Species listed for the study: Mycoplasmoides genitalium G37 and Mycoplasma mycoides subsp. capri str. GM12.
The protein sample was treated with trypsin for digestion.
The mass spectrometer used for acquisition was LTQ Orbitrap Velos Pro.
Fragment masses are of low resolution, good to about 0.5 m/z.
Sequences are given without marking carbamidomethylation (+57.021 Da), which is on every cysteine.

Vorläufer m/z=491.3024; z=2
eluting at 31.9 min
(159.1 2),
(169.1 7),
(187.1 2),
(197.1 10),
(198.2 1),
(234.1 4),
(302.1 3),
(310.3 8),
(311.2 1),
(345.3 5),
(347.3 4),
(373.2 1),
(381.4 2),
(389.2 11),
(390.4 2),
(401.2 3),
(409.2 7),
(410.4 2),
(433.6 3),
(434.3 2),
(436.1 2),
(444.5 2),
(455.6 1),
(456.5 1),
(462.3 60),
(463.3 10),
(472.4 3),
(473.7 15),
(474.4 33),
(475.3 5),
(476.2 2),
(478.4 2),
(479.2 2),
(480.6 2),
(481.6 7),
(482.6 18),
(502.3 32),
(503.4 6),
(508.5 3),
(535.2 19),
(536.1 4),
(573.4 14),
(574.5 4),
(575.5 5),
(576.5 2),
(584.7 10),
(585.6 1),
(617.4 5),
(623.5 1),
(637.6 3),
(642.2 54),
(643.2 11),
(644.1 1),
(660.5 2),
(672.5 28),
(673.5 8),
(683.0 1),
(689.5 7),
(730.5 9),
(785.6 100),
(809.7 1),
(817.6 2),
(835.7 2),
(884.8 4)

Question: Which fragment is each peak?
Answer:
mz,ion
345.3,y3
474.4,y4
573.4,y5
672.5,y6
785.6,y7
197.1,b2
310.3,b3
409.2,b4
508.5,b5
637.6,b6
817.6,b8-H2O
169.1,a2
482.6,precursor-H2O++
410.4,b4 isotope
475.3,y4 isotope
574.5,y5 isotope
673.5,y6 isotope

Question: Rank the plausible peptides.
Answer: PVIVVEPTK
ID confidence: 0.99

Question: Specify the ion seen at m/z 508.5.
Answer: Ion: b5. m/z: 508.5. Corresponds to the first 5 residues (PVIVV), charge 1+.

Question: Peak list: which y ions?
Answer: y3, y4, y5, y6 and y7.

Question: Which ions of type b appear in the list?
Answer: b2, b3, b4, b5 and b6.

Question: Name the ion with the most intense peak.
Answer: The ion y7 gives the peak at m/z 785.6; it corresponds to the last 7 residues (IVVEPTK), charge 1+.